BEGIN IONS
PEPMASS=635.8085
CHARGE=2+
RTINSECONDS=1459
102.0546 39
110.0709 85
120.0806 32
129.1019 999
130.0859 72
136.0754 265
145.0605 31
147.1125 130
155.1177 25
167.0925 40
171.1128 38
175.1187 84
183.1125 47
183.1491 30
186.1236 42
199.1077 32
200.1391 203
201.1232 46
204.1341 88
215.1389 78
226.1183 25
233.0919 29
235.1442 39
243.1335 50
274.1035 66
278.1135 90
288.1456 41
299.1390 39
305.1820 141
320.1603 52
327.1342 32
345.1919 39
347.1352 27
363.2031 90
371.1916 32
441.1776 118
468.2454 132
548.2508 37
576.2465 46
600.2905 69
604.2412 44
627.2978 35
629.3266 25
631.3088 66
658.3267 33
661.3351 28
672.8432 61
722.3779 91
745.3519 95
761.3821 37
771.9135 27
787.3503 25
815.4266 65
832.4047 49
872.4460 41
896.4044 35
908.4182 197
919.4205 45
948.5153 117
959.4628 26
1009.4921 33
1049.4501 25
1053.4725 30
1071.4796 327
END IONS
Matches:
1) AKYYNYYTGK, firm
PTMs: none
Matched intensity: 63%
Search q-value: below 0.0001
Residues whose order the peaks leave open: none
Fragment annotation: 129.10: y1-H2O, 130.09: y1-NH3, 136.08: imm Y, 147.11: y1, 183.11: b2-NH3, 186.12: y2-H2O, 200.14: b2, 204.13: y2, 305.18: y3, 345.19: b3-H2O, 363.20: b3, 441.18: int(YYN), 468.25: y4, 600.29: y9++, 604.24: int(YYNY), 627.30: p-NH3++, 631.31: y5, 745.35: y6, 908.42: y7, 1053.47: y8-H2O, 1071.48: y8

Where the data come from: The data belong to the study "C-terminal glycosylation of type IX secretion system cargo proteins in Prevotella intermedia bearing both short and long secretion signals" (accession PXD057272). Biological source: Prevotella intermedia ATCC 25611 = DSM 20706. Experimental condition: strain: ATCC 25611; medium: brain-heart infusion and tryptic soy broth with hemin, vitamin K and cysteine; time: 24 h growth. The protease here was trypsin. Instrument | Orbitrap Fusion Lumos.